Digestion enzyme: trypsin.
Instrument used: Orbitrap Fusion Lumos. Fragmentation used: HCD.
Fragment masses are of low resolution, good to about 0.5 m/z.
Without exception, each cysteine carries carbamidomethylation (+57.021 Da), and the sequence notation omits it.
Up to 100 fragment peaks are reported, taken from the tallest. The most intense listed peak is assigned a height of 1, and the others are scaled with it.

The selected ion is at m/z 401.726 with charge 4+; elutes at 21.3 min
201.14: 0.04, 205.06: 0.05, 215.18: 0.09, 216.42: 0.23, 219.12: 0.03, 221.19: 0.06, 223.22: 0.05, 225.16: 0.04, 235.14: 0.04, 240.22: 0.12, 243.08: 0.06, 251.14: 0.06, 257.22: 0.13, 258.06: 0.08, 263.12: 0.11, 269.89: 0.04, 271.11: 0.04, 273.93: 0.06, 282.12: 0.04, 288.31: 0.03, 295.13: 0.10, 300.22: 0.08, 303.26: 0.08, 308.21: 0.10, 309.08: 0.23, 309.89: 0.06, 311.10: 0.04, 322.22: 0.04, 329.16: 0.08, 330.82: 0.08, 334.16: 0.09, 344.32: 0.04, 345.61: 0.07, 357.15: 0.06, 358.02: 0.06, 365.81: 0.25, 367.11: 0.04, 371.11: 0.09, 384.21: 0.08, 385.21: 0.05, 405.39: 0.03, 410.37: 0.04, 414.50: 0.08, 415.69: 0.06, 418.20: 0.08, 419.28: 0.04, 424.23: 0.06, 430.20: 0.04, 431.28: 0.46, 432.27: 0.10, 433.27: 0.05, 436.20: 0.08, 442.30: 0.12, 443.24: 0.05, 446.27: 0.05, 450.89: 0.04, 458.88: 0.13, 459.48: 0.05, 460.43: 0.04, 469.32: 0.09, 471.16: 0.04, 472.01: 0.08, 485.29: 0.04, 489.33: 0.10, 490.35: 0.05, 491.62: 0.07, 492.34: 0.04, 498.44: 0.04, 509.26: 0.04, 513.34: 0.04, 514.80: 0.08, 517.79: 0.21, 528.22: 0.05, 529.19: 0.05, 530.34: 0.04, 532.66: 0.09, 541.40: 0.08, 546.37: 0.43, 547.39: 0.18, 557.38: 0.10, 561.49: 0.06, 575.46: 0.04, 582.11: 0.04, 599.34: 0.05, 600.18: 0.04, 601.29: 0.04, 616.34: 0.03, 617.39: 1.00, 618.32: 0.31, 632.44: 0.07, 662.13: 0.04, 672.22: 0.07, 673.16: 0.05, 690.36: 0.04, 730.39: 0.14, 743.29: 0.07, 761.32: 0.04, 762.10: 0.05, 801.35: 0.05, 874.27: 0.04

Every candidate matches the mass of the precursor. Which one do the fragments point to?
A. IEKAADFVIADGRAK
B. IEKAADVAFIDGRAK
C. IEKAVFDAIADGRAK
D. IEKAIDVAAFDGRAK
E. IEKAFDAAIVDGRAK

IEKAVFDAIADGRAK, labeled C. The number of matched b and y ions is 17 for A, 13 for B, 20 for C, 12 for D and 13 for E.

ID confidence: 99%
Assignments: 215.18 is a2+, 216.42 is y4++, 225.16 is b2-H2O+, 243.08 is b2+, 365.81 is y7++, 371.11 is b3+, 431.28 is y4+, 432.27 is y4+ M+1, 442.30 is b4+, 443.24 is b4+ M+1, 458.88 is y9++, 532.66 is y10++, 541.40 is b5+, 546.37 is y5+, 547.39 is y5+ M+1, 617.39 is y6+, 618.32 is y6+ M+1, 730.39 is y7+